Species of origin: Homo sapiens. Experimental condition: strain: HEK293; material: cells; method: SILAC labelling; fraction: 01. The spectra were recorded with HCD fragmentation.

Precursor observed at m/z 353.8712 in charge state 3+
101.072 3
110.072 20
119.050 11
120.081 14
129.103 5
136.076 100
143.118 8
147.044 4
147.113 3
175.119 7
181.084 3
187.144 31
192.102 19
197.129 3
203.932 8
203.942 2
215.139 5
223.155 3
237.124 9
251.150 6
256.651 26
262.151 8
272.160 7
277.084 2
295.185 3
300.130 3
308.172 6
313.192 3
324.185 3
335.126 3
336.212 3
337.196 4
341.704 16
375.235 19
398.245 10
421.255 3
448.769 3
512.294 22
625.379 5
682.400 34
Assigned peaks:
Y immonium	136.08
y6	682.40
internal-TL-CO	187.14
y4(2+)	256.65
y4	512.29
H immonium	110.07
y3	375.24
y6(2+)	341.70
y7(2+)	398.25
a2	237.12
y2	262.15
y1	175.12
internal-TLG	272.16
internal-GLH	308.17
internal-LH	251.15
y5	625.38
internal-TL	215.14
internal-TL-H2O	197.13
y5(2+)	313.19
y8(2+)	448.77
internal-LH-CO	223.16
internal-LGLH	421.26
Proposed peptides:
- YTLGLHLSR - almost certain
PTMs: none; Formula: C48H78N14O13; Theoretical neutral mass: 1058.5873 Da; Mass error: +4.2 ppm; Protein: Cell division cycle and apoptosis regulator protein 1 (CCAR1, Q8IX12); Protein's organism: Homo sapiens; Order not shown by the fragments: none